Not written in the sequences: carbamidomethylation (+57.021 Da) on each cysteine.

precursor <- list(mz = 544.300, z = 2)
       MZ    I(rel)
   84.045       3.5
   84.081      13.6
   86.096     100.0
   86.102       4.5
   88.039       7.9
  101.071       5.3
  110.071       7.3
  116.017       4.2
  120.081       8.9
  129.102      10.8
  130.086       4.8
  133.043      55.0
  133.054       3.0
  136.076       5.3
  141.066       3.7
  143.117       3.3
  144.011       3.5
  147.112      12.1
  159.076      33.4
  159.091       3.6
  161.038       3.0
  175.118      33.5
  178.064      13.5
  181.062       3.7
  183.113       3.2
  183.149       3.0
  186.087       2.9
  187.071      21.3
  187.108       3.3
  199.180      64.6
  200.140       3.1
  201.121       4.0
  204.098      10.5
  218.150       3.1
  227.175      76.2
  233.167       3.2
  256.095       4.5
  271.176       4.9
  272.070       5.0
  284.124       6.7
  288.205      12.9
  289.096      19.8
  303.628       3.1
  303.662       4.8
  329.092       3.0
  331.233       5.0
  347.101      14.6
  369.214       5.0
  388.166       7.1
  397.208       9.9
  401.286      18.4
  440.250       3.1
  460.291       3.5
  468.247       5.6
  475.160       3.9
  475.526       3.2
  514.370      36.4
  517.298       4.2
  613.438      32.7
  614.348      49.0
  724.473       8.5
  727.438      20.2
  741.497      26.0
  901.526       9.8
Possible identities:
#1 DACQVLLLR (very high)
Modifications: only the fixed ones
Chemical formula: C46H82N14O14S
Calculated mass: 1086.5856 Da
Peak assignments: 84.045 is Imm-Q-NH3, 86.096 is Imm-L/I, 88.039 is a1, 101.071 is Imm-Q, 133.043 is Imm-C(cam), 159.076 is a2, 175.118 is y1, 187.071 is b2, 199.180 is internal LL-CO, 227.175 is internal LL, 271.176 is y2-NH3, 288.205 is y2, 289.096 is internal CQ, 329.092 is b3-H2O, 347.101 is b3, 388.166 is internal CQV, 401.286 is y3, 475.160 is b4, 514.370 is y4, 613.438 is y5, 724.473 is y6-NH3, 741.497 is y6, 901.526 is y7

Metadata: Organisms in this study: Caenorhabditis elegans and Homo sapiens. Enzymatic digestion was performed using trypsin. Measured on Q Exactive HF (HCD).